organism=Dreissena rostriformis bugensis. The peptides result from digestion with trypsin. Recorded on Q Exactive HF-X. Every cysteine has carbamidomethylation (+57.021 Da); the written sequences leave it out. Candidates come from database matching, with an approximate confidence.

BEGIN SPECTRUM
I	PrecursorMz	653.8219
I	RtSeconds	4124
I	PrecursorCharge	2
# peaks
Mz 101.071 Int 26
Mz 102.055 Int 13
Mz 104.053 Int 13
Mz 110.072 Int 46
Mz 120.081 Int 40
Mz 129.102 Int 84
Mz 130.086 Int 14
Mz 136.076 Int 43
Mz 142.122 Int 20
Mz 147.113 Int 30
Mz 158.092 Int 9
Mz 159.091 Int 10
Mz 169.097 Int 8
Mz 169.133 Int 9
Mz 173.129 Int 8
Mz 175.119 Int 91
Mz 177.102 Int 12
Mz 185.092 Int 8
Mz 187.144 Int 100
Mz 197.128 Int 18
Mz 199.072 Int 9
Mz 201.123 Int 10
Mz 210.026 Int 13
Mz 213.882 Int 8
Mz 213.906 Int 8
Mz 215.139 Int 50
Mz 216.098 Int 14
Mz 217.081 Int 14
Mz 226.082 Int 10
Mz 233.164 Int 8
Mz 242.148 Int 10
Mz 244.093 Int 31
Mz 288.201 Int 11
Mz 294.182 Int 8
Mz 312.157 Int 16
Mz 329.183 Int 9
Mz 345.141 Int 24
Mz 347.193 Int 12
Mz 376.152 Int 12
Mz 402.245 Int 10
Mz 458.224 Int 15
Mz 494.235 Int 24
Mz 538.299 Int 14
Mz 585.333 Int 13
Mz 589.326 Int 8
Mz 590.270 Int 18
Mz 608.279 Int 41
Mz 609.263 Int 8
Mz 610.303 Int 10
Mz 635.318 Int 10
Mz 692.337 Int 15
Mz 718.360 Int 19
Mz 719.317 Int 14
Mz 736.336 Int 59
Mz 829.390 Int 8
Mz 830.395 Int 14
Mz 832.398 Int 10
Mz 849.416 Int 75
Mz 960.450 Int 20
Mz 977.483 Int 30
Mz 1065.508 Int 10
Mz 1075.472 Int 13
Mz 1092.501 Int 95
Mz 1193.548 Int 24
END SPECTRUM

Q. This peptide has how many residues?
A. It has 11 residues.

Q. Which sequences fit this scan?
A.
1. ITDQLQNGFDR, probability 99%

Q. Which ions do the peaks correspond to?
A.
175.119 y1+
494.235 y4+
608.279 y5+
736.336 y6+
849.416 y7+
977.483 y8+
1092.501 y9+
1193.548 y10+
215.139 b2+
458.224 b4+
158.092 y1-NH3+
590.270 y5-H2O+
719.317 y6-NH3+
832.398 y7-NH3+
960.450 y8-NH3+
1075.472 y9-NH3+
197.128 b2-H2O+
312.157 b3-H2O+
187.144 a2+
199.072 int(TD-H2O)
216.098 int(DQ-CO)
217.081 int(TD)
242.148 int(QL)
244.093 int(DQ)
345.141 int(TDQ)
101.071 immonium Q
120.081 immonium F